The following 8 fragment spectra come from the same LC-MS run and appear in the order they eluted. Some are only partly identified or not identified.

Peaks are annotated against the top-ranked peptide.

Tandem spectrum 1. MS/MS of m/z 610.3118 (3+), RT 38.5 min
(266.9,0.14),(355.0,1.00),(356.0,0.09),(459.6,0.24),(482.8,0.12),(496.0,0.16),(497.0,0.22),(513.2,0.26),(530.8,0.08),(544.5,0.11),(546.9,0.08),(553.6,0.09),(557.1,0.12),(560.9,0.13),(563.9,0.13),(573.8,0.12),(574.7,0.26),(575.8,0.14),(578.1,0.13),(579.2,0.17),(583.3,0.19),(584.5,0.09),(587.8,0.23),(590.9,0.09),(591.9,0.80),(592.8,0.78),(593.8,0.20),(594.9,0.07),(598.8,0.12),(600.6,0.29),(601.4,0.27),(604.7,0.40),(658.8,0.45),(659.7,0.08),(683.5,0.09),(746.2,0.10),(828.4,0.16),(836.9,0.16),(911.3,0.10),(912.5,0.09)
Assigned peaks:
  658.8 y11²⁺
  604.7 precursor-H2O³⁺
  513.2 b4 or b9²⁺
  459.6 y7²⁺
  836.9 y14²⁺
  563.9 b10²⁺
  573.8 y9²⁺
  911.3 b8
  683.5 b6
Leading candidate: RLQDIGVENTEENRR, 99%
Precursor error: -2.8 ppm
Precursor neutral mass: 1827.914 Da
Order not shown by the fragments: L2-D4, I5-G6, V7-E8, N9-T10, E11-R15

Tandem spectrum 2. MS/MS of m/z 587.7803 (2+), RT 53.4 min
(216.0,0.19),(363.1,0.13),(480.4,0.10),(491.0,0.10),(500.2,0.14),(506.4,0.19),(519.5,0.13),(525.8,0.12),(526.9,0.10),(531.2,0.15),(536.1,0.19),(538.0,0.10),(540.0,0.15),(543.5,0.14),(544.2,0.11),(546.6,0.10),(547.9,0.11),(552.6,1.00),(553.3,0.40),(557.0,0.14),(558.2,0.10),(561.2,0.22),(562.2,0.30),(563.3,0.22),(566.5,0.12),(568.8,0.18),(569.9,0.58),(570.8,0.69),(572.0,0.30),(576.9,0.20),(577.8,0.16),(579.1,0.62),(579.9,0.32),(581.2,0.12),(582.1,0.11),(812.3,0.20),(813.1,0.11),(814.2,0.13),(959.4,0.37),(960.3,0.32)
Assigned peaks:
  579.1 precursor-H2O²⁺
  959.4 y8
  812.3 y7
  216.0 b2
  363.1 b3
  814.2 b7
  581.2 y5
  813.1 y7+i
  480.4 y8²⁺
Leading candidate: TNFC(+57.02)AGYITK, 90%
Precursor error: -2.4 ppm
Precursor neutral mass: 1173.546 Da
Order not shown by the fragments: T1-N2, C4-A5, G6-Y7, I8-K10

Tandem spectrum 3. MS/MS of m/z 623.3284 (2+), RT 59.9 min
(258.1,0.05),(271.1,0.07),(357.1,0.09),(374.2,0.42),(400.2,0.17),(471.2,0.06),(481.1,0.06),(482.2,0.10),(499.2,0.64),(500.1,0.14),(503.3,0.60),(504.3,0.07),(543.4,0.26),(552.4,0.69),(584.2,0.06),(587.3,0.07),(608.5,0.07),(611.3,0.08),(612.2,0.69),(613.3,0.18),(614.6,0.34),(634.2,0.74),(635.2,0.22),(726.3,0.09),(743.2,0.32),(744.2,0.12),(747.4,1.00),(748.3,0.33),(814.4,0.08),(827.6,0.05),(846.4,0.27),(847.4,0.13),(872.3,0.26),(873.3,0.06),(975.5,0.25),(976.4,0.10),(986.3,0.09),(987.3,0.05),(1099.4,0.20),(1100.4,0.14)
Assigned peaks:
  747.4 y6
  634.2 y5
  612.2 b6
  552.4 y9²⁺
  499.2 b5
  503.3 y4
  374.2 y3
  614.6 precursor-H2O²⁺
  748.3 y6+i
  743.2 b7
  846.4 y7
  872.3 b8
  543.4 y9-H2O²⁺
  975.5 y8
  635.2 y5+i
  1099.4 b10
  613.3 b6+i
  400.2 b4
  500.1 b5+i
  1100.4 b10+i
  847.4 y7+i
  744.2 b7+i
  976.4 y8+i
  482.2 b5-NH3
  357.1 y3-NH3
  986.3 b9
  726.3 b7-NH3
  271.1 b3
  504.3 y4+i
  471.2 a5
  481.1 b5-H2O
  584.2 a6
  873.3 b8+i
  987.3 b9+i
Leading candidate: AAQEVLMENIK, 99%
Precursor error: -1.0 ppm
Precursor neutral mass: 1244.642 Da
Order not shown by the fragments: none

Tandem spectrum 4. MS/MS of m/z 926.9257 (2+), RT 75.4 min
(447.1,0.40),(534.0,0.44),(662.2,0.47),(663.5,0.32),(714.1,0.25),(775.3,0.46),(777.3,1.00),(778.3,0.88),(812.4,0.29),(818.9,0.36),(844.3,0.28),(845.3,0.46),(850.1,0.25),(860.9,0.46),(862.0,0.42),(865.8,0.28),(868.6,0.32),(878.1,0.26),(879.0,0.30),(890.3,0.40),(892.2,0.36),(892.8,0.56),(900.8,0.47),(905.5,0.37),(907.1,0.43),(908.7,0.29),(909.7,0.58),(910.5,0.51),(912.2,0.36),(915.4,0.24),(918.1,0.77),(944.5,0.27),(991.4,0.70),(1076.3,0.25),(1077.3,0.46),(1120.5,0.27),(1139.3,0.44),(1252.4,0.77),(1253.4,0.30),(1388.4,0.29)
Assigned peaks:
  1252.4 y10
  918.1 precursor-H2O²⁺
  991.4 y8
  662.2 y5
  775.3 y6
  534.0 y4
  1253.4 y10+i
  844.3 b8-H2O
  1120.5 y9-H2O
Leading candidate: EGVDSLNFSELQQAC(+57.02)R, 90%
Precursor error: -2.8 ppm
Precursor neutral mass: 1851.837 Da
Order not shown by the fragments: E1-L6, N7-F8, S9-E10, Q13-R16

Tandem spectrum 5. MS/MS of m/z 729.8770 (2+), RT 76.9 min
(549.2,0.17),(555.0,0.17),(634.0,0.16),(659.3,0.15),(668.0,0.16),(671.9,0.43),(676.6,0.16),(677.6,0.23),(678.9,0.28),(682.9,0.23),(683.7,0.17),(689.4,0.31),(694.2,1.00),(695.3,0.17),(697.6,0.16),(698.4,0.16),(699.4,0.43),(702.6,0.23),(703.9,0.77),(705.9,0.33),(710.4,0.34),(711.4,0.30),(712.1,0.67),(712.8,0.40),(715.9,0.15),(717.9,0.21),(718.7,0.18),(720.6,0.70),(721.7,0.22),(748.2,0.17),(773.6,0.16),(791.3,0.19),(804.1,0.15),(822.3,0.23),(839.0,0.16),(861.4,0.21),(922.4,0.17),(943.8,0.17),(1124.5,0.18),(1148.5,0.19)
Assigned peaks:
  720.6 precursor-H2O²⁺
  677.6 y6
  861.4 y8
  1148.5 y11
  1124.5 b10
  748.2 y7
  549.2 y5
  659.3 y6-H2O
Leading candidate: YFASEIAQTLTSK, 99%
Precursor error: -0.5 ppm
Precursor neutral mass: 1457.739 Da
Order not shown by the fragments: Y1-F2, A3-E5, T9-L10, T11-K13

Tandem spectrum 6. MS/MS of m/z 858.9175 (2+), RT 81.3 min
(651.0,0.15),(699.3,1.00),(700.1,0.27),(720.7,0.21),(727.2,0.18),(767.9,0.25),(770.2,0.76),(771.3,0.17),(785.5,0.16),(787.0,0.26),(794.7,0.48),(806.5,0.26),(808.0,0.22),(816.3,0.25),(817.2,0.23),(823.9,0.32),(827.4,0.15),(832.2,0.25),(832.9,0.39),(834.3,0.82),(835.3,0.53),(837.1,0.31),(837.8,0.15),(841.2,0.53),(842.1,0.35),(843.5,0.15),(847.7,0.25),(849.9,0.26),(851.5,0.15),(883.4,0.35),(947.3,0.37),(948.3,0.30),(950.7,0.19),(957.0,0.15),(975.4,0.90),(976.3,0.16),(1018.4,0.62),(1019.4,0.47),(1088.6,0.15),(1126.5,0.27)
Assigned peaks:
  699.3 b7
  834.3 y7
  770.2 b8
  1018.4 y9
  835.3 y7+i
  1019.4 y9+i
  947.3 y8
  883.4 b9
  700.1 b7+i
  1126.5 b11
  849.9 precursor-H2O²⁺
  816.3 y7-H2O
  771.3 b8+i
Leading candidate: (+42.01)-SGGLDNLALNEEDVTK, 90%
Precursor error: -0.5 ppm
Precursor neutral mass: 1715.820 Da
Order not shown by the fragments: S1-L7, N10-E11, E12-K16

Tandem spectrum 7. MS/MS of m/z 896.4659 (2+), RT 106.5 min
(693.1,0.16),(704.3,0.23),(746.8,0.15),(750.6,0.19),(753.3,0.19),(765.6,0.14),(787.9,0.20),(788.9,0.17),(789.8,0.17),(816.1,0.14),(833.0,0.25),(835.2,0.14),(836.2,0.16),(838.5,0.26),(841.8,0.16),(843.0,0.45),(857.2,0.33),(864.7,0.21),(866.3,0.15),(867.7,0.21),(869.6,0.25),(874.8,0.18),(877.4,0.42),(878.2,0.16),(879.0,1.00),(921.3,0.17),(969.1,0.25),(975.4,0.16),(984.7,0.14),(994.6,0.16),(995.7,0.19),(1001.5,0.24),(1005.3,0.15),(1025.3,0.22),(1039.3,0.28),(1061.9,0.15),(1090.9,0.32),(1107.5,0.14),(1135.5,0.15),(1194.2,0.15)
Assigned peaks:
  753.3 b8
  994.6 b10
  1107.5 b11
Leading candidate: DLAPAVSVLQLFC(+57.02)GSSK, 90%
Precursor error: -3.6 ppm
Precursor neutral mass: 1790.917 Da
Order not shown by the fragments: D1-V8, L9-Q10, F12-K17

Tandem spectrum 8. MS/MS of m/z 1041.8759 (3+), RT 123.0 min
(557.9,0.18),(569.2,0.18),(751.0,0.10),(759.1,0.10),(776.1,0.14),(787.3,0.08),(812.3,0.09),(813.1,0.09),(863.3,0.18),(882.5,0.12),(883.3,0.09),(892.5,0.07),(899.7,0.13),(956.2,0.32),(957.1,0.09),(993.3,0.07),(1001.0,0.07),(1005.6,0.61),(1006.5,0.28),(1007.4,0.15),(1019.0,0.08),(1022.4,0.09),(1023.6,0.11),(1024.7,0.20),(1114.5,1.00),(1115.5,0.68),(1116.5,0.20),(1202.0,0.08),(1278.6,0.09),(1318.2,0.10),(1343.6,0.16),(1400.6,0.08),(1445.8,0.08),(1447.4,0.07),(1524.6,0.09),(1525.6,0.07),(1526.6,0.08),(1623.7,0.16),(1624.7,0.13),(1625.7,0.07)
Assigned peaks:
  1114.5 y11
  1115.5 y11+i
  1005.6 b19²⁺
  956.2 b18²⁺
  557.9 y11²⁺
  569.2 b6
  863.3 b16²⁺
  1623.7 b15
  1624.7 b15+i
  882.5 b17-H2O²⁺
  1318.2 b25²⁺
  751.0 y15²⁺
  1278.6 y24²⁺
  1524.6 b14
  812.3 b15²⁺
  787.3 y8
  1445.8 b28²⁺
  1525.6 b14+i
Leading candidate: GGDEPLPEGLFWLLVTGEVPTEAQVAAISK, 60%
Precursor neutral mass: 3122.606 Da

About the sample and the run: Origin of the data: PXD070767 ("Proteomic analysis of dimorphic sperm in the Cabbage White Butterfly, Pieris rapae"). Taxonomy: Pieris rapae rapae. The study characterizes the sperm proteome of the Cabbage White butterfly, comparing fertilizing eupyrene sperm with anucleate apyrene sperm. Sperm morphs were separated by panning from wild-caught adult males, pooled three males per biological replicate (six per morph), and analyzed label-free with technical replicates. Sample details: health: wild-caught adult male. Enzyme: trypsin. The mass spectrometer used was Orbitrap Fusion Lumos, with CID as the fragmentation method. MS2 resolution: low (0.5 m/z tolerance).